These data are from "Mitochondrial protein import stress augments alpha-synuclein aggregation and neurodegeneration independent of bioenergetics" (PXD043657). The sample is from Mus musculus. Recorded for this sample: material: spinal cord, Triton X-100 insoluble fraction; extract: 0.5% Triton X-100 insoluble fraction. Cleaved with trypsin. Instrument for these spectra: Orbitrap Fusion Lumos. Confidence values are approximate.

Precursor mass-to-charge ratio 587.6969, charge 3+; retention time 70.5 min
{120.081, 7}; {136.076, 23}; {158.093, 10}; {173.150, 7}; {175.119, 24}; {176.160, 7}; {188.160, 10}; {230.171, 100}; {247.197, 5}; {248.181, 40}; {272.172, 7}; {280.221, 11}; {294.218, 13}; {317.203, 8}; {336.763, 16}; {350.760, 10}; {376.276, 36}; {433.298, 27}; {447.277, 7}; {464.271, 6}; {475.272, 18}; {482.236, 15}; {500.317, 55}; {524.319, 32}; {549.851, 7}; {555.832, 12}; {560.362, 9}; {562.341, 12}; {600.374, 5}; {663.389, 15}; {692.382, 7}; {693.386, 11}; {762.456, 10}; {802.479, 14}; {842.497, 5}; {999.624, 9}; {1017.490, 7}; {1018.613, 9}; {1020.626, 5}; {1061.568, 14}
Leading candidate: [TMT6plex]-K[TMT6plex]LPSDVTEGK[TMT6plex] (prob. 99%)
Elemental formula: C70[13C]12H140N15[15N]3O23 | Calculated mass: 1760.0652 Da | Precursor error: +2.1 ppm | Intensity explained: 48% | From protein: RNA-binding protein 28 (Rbm28, Q8CGC6) | Protein positions: 316-325 | Observed mass: 1760.069 Da | Residues whose order the peaks leave open: P3-D5
Peak annotations: 376.28 -> y1, 433.30 -> y2, 562.34 -> y3, 663.39 -> y4, 762.46 -> y5, 1061.57 -> y8, 294.22 -> b1++, 350.76 -> b2++, 999.62 -> b5, 500.32 -> b5++, 549.85 -> b6++, 600.37 -> b7++, 230.17 -> cleaved tag